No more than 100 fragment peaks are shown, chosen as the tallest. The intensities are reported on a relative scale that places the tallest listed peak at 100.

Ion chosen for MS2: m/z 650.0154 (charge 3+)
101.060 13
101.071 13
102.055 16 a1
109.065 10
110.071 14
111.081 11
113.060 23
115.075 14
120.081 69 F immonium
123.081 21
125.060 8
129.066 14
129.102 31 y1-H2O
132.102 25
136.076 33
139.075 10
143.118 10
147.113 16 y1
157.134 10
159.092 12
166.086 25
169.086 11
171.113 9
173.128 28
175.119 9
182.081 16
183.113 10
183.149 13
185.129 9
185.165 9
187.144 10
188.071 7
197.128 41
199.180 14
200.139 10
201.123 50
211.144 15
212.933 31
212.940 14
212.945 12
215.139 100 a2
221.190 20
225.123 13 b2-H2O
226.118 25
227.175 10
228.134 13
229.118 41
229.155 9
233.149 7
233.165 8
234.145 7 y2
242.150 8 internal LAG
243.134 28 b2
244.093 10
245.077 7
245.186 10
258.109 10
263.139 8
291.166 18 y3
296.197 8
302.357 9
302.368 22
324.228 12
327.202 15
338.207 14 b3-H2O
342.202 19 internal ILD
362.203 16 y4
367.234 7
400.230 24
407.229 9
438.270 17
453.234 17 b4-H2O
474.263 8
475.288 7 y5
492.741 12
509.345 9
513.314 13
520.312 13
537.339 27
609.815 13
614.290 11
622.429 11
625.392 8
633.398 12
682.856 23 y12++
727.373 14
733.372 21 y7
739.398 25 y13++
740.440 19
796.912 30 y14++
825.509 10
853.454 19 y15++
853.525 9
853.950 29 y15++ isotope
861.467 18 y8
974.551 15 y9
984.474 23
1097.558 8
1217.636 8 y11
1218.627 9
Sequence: EILDLFNELKEELAGSK
Estimated confidence: secure
Runners-up: nothing close
PTMs: none | Elemental formula: C87H142N20O30 | Intensity explained: 34% | Neutral mass: 1947.024 Da

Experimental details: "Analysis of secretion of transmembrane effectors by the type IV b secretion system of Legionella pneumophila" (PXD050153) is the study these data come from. Species: Legionella pneumophila. The proteins were cleaved with trypsin. Tandem mass spectra were obtained on Q Exactive by means of HCD fragmentation.